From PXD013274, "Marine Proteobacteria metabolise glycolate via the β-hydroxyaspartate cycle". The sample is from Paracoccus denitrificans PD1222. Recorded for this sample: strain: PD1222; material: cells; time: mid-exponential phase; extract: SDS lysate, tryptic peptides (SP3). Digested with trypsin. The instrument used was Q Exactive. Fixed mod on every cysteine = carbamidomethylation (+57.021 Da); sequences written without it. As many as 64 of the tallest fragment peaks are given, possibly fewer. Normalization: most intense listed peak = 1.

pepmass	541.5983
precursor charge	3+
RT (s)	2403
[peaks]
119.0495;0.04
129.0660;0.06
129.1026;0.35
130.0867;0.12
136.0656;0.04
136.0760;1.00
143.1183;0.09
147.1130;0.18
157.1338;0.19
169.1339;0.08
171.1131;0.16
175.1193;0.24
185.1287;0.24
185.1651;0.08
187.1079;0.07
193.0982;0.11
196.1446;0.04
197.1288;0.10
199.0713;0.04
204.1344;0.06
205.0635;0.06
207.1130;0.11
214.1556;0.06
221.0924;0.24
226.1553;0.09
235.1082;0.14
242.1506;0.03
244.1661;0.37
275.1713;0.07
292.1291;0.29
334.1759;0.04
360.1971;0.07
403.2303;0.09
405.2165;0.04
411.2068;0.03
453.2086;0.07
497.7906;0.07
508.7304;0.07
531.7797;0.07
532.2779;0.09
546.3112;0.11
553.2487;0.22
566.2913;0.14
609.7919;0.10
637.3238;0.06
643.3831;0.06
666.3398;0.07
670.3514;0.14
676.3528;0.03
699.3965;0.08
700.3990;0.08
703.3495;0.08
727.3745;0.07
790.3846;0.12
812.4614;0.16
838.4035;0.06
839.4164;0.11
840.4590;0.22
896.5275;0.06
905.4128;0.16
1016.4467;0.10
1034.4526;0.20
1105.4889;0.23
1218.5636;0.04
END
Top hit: IGYALAEDSHYGAGAK - 98%
Chemical formula: C72H107N19O24; Theoretical neutral mass: 1621.7736 Da; Cleavages seen: 12 of 15; Protein match: TRAP dicarboxylate transporter, DctP subunit (Pden_4715, A1BB82); Location: 25-40; Order not shown by the fragments: I1-G2, G12-A13, G14-A15
Matched peaks: 147.1130 = y1, 275.1713 = y3, 403.2303 = y5, 566.2913 = y6, 703.3495 = y7, 790.3846 = y8, 905.4128 = y9, 453.2086 = y9++, 1034.4526 = y10, 1105.4889 = y11, 553.2487 = y11++, 1218.5636 = y12, 609.7919 = y12++, 171.1131 = b2, 334.1759 = b3, 405.2165 = b4, 129.1026 = y1-H2O, 130.0867 = y1-NH3, 1016.4467 = y10-H2O, 508.7304 = y10-H2O++, 143.1183 = a2, 129.0660 = internal-GA, 157.1338 = internal-AL-CO, 185.1287 = internal-AL, 193.0982 = internal-GY-CO, 207.1130 = internal-YA-CO, 221.0924 = internal-GY, 235.1082 = internal-YA, 292.1291 = internal-GYA, 136.0760 = Imm-Y